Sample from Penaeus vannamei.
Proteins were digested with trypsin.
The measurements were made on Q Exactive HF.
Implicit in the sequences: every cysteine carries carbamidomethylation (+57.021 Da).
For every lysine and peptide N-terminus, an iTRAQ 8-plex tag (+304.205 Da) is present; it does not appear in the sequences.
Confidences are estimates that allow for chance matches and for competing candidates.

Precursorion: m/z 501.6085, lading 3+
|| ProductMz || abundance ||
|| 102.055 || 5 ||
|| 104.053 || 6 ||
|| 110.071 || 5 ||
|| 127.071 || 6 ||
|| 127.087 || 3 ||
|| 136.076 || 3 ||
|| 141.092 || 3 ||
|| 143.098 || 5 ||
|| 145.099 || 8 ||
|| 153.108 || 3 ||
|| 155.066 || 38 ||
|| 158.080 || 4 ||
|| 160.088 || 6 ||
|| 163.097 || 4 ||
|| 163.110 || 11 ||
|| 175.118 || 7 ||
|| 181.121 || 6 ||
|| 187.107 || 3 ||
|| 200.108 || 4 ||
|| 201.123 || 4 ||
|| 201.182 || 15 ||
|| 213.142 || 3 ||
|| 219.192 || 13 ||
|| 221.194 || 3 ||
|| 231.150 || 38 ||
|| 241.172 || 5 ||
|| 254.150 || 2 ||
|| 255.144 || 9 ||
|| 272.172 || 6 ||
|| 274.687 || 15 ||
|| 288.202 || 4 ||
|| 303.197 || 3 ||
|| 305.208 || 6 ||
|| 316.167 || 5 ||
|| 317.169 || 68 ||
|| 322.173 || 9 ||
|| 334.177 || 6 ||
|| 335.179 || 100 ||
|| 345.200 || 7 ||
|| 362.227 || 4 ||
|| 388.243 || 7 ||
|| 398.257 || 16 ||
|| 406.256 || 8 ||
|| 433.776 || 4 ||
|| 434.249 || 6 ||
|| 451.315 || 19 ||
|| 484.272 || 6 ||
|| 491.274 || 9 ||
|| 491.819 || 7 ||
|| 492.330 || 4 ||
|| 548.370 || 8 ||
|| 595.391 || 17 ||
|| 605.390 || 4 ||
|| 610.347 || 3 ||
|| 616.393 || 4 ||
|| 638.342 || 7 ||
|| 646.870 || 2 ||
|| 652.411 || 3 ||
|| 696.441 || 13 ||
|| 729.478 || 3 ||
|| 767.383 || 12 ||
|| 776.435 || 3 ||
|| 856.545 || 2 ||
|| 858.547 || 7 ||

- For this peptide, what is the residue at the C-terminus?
  Lysine, i.e. K.

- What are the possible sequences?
  EGFEMGPK
ID confidence: almost certain, 99%

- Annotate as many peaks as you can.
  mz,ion
102.055,immonium E
104.053,immonium M
274.687,y2++
303.197,y3++
305.208,tag ion
406.256,a1
434.249,b1
451.315,y1
491.274,b2
548.370,y2
605.390,y3
610.347,a3
638.342,b3
767.383,b4

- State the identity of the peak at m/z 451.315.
  m/z 451.315 = y1; the last residue (K), charge 1+.